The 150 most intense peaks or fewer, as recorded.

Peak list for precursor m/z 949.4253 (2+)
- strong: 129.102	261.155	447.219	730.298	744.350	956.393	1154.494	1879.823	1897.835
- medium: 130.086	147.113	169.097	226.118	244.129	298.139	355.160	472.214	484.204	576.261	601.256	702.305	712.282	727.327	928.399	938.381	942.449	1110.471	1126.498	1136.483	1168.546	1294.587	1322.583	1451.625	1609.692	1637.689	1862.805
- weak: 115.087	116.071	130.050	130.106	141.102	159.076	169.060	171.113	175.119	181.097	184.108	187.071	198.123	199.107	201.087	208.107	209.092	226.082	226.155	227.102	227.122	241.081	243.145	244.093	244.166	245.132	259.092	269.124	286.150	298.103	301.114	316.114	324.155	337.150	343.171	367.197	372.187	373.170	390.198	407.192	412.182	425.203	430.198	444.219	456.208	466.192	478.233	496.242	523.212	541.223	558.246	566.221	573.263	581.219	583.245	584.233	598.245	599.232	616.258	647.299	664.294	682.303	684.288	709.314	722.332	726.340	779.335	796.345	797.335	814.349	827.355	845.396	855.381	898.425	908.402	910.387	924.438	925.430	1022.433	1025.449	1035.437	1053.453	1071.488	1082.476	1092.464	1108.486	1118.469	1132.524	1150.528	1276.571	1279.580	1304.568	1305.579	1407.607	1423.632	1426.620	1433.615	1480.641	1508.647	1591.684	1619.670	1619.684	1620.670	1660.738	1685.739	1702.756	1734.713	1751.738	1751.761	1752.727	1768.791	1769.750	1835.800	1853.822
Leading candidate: ERGEEEPEPTPAEGENK (99%)
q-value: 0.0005
Protein match: Heterogeneous nuclear ribonucleoprotein U-like protein 1 isoform X1 (LOC118276712, A0A9R0DYA4)
Measured neutral mass: 1896.836 Da
Peak identities: 147.113 (y1), 261.155 (y2), 390.198 (y3), 447.219 (y4), 576.261 (y5), 647.299 (y6), 744.350 (y7), 845.396 (y8), 942.449 (y9), 1071.488 (y10), 1168.546 (y11), 1426.620 (y13), 1768.791 (y16), 286.150 (b2), 343.171 (b3), 472.214 (b4), 601.256 (b5), 730.298 (b6), 827.355 (b7), 956.393 (b8), 1053.453 (b9), 1154.494 (b10), 1322.583 (b12), 1451.625 (b13), 1508.647 (b14), 1637.689 (b15), 1751.738 (b16), 129.102 (y1-H2O), 130.086 (y1-NH3), 243.145 (y2-H2O), 244.129 (y2-NH3), 372.187 (y3-H2O), 373.170 (y3-NH3), 558.246 (y5-H2O), 726.340 (y7-H2O), 727.327 (y7-NH3), 924.438 (y9-H2O), 925.430 (y9-NH3), 1150.528 (y11-H2O), 1279.580 (y12-H2O), 1751.761 (y16-NH3), 269.124 (b2-NH3), 583.245 (b5-H2O), 584.233 (b5-NH3), 712.282 (b6-H2O), 938.381 (b8-H2O), 1035.437 (b9-H2O), 1136.483 (b10-H2O), 1304.568 (b12-H2O), 1433.615 (b13-H2O), 1619.684 (b15-H2O), 1620.670 (b15-NH3), 1734.713 (b16-NH3), 444.219 (a4), 573.263 (a5), 702.305 (a6), 928.399 (a8), 1025.449 (a9), 1126.498 (a10), 1294.587 (a12), 1423.632 (a13), 1609.692 (a15), 1897.835 (precursor), 141.102 (internal PA-CO), 159.076 (internal GE-CO), 169.060 (internal GE-H2O), 169.097 (internal PA), 171.113 (internal PT-CO), 181.097 (internal PT-H2O), 187.071 (internal GE), 199.107 (internal PT), 201.087 (internal AE), 209.092 (internal EP-H2O), 226.082 (internal EN-H2O), 227.102 (internal EP), 241.081 (internal EE-H2O), 244.093 (internal EN), 259.092 (internal EE), 298.103 (internal GEE-H2O), 298.139 (internal PAE), 301.114 (internal GEN), 316.114 (internal GEE), 324.155 (internal PEP), 355.160 (internal PAEG), 367.197 (internal PTPA), 425.203 (internal PEPT), 484.204 (internal PAEGE), 496.242 (internal PTPAE), 598.245 (internal PAEGEN), 130.106 (y1-H2O isotope), 245.132 (y2-NH3 isotope), 1305.579 (b12-H2O isotope)

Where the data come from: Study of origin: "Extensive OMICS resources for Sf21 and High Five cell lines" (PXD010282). Organisms in this study: Spodoptera frugiperda and Trichoplusia ni. The digestion used trypsin. The peak lists were processed by MaxQuant, which moves fragments of known charge to their 1+ m/z.